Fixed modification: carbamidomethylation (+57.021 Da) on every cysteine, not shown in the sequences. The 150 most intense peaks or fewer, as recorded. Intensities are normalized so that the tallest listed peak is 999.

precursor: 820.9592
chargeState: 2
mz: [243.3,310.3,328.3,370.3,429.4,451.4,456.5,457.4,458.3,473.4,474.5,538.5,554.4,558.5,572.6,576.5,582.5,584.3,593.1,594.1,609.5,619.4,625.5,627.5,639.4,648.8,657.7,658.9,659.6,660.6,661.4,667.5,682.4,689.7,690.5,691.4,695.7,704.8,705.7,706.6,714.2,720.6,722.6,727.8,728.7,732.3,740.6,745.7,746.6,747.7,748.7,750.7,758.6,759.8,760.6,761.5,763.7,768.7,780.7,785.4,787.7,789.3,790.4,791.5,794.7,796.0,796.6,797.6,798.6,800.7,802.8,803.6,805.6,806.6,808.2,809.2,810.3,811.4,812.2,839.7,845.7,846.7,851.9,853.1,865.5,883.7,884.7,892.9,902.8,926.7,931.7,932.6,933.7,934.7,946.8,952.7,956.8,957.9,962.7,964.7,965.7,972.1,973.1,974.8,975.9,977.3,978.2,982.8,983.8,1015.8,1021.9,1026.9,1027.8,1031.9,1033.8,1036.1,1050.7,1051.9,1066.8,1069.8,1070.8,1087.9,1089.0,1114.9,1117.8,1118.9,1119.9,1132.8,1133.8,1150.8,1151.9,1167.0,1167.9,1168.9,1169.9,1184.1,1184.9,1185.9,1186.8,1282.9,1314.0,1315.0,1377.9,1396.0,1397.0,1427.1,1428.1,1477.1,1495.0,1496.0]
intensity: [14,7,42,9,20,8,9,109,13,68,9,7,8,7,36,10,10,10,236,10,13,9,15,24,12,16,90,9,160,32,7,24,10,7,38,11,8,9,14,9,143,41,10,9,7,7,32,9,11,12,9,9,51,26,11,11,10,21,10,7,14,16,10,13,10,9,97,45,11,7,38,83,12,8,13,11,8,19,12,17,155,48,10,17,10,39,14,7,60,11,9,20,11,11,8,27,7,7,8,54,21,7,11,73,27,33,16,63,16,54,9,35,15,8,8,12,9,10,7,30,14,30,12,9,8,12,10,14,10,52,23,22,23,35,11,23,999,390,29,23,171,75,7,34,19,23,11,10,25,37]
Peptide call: DVIEPLESVSVNIVK (prob. 99%)
Modifications: none | Monoisotopic mass: 1639.9033 Da | Precursor mass error: +0.4 ppm | Neutral mass: 1639.904 Da
Marked peaks:
mz,ion
328.3,b3
457.4,b4
458.3,b4 iso1
473.4,y4
474.5,y4 iso1
572.6,y5
593.1,y11^2
657.7,y12^2
659.6,y6
660.6,y6 iso1
667.5,b6
714.2,y13^2
740.6,y7-H2O
758.6,y7
759.8,y7 iso1
768.7,a7
796.6,b7
797.6,b7 iso1
845.7,y8
846.7,y8 iso1
883.7,b8
884.7,b8 iso1
964.7,b9-H2O
965.7,b9-H2O iso1
974.8,y9
975.9,y9 iso1
982.8,b9
983.8,b9 iso1
1087.9,y10
1089.0,y10 iso1
1150.8,b11-H2O
1151.9,b11-H2O iso1
1167.0,y11-H2O
1167.9,y11-NH3
1168.9,b11
1169.9,b11 iso1
1184.9,y11
1185.9,y11 iso1
1282.9,b12
1314.0,y12
1315.0,y12 iso1
1396.0,b13
1397.0,b13 iso1
1427.1,y13
1428.1,y13 iso1
1495.0,b14

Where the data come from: Species sampled: Selaginella moellendorffii. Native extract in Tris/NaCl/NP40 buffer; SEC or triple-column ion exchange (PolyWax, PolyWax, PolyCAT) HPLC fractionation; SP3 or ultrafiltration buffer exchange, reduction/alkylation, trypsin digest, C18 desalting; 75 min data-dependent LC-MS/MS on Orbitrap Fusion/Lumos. Conditions of this sample: run type: fraction series; material: green tissue; extract: native protein extract, size exclusion chromatography; fraction: SEC fraction 30. Digestion was done with trypsin. Data acquired on Orbitrap Fusion Lumos. Fragment masses are of low resolution, good to about 0.5 m/z.